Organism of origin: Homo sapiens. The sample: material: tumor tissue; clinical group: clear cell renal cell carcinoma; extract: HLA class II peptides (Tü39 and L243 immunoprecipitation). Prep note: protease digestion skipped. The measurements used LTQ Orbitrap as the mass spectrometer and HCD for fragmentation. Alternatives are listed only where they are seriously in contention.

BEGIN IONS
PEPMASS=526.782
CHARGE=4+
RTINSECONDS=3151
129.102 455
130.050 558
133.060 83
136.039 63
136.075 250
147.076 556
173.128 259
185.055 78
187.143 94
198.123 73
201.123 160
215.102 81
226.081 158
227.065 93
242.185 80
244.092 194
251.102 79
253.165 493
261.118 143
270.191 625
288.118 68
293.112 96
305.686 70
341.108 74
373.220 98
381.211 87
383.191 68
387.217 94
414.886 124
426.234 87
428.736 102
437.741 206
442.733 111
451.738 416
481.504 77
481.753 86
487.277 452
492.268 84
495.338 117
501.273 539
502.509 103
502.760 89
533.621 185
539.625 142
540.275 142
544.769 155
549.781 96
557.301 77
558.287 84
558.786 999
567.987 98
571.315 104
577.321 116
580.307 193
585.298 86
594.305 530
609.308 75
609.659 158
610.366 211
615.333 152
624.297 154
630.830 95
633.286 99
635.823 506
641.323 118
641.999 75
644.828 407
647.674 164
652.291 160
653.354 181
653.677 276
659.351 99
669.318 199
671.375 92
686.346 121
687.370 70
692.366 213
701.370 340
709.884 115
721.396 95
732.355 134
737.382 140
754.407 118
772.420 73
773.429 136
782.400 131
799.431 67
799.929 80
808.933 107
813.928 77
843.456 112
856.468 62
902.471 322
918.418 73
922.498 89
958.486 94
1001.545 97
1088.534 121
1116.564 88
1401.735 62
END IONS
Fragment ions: 147.08 is y1 | 261.12 is y2 | 270.19 is b2 | 495.34 is b4 | 610.37 is b5 | 305.69 is b5^2 | 773.43 is b6 | 387.22 is b6^2 | 902.47 is b7 | 451.74 is b7^2 | 1001.55 is b8 | 501.27 is b8^2 | 1116.56 is b9 | 558.79 is b9^2 | 594.31 is b10^2 | 644.83 is b11^2 | 1401.74 is b12 | 701.37 is b12^2 | 808.93 is b14^2 | 539.63 is b14^3 | 577.32 is b15^3 | 922.50 is b16^2 | 615.33 is b16^3 | 653.35 is b17^3 | 130.05 is y1-NH3 | 244.09 is y2-NH3 | 686.35 is y6-NH3 | 799.43 is y7-NH3 | 253.17 is b2-NH3 | 442.73 is b7-H2O^2 | 492.27 is b8-H2O^2 | 549.78 is b9-H2O^2 | 585.30 is b10-H2O^2 | 635.82 is b11-H2O^2 | 692.37 is b12-H2O^2 | 799.93 is b14-H2O^2 | 856.47 is b15-H2O^2 | 173.13 is int. SL-CO | 201.12 is int. SL | 215.10 is int. VD | 242.19 is int. LK | 288.12 is int. DAT | 293.11 is int. YE | 633.29 is int. PKDYE | 732.36 is int. PKDYEV | 136.08 is immonium Y
Putative peptide: LRPKDYEVDATLKSLNNQ
How sure: 99%
Next best: none found
Modifications: none | Elemental formula: C91H150N26O31 | Calculated monoisotopic mass: 2103.0960 Da | Share of listed intensity explained: 61% | Bonds covered: 14 of 17 | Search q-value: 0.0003 | Protein: Collagen alpha-2(I) chain (COL1A2, P08123) | Residues: 1128-1145 | Taxon: Homo sapiens | Observed mass: 2103.099 Da | Order taken from the database: L1-R2, P3-K4, K13-S14